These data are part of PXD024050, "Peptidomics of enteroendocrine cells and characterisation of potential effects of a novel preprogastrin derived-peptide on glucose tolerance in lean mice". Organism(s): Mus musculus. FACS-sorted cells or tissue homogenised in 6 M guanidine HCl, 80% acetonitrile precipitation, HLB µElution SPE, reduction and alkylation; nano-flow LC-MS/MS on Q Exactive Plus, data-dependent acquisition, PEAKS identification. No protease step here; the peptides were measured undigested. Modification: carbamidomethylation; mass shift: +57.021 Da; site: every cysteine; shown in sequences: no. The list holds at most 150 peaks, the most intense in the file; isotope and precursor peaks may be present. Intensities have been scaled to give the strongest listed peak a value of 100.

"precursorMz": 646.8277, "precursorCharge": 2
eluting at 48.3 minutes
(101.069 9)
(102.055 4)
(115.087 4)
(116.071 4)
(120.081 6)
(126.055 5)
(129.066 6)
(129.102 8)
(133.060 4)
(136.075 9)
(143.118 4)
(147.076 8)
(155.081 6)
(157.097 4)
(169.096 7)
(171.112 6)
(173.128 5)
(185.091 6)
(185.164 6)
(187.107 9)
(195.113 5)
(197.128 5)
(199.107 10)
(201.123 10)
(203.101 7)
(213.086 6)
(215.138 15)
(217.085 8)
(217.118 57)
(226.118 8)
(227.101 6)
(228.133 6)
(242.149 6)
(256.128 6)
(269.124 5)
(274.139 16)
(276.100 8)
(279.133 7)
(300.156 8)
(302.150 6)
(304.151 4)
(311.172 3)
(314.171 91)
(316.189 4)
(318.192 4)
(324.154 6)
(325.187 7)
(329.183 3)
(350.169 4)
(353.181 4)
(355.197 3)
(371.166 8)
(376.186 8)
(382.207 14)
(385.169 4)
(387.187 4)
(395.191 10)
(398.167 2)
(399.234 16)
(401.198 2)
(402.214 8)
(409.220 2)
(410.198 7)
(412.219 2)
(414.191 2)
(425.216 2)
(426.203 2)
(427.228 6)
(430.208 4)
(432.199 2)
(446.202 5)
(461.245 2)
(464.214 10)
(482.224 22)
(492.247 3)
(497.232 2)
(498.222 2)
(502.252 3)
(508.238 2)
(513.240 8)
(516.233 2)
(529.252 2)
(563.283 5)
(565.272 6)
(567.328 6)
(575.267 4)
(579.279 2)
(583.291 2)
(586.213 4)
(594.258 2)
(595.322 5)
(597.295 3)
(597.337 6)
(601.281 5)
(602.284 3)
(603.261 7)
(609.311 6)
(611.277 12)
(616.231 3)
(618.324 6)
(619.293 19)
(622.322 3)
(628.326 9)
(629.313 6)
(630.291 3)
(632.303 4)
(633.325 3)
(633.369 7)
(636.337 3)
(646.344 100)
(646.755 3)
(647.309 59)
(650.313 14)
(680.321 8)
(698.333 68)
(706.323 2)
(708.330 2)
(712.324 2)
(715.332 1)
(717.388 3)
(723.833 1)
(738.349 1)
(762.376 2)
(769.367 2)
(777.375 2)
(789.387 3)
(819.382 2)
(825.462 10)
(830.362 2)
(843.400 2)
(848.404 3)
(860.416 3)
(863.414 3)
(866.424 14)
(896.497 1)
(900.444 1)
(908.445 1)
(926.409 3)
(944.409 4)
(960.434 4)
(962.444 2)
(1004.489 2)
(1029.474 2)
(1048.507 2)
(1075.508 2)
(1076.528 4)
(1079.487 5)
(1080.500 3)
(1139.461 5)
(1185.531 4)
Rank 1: AGQGIPAPPEASPT
Assignment confidence: 0.90
Formula: C56H89N15O20; Precursor mass error: +0.0 ppm; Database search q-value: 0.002; Source protein: UV excision repair protein RAD23 homolog A (Rad23a, P54726); Residues: 81-94; Species: Mus musculus; Residues the ladder does not order: A1-G2, Q3-I5, P9-A11, P13-T14
Peak identities:
101.07  a2
102.06  y1-H2O
129.07  b2
199.11  y2-H2O
217.12  y2
256.13  internal-ASP
304.15  y3
324.15  internal-PPE
385.17  internal-PEAS
395.19  internal-APPE
399.23  a5
409.22  b5-H2O
410.20  b5-NH3
427.23  b5
482.22  internal-PPEAS
492.25  internal-PAPPE
563.28  internal-PAPPEA
567.33  a7
579.28  internal-PPEASP
595.32  b7
601.28  y6
602.28  y6 M+1
680.32  y7-H2O
698.33  y7
769.37  y8
866.42  y9
1076.53  b12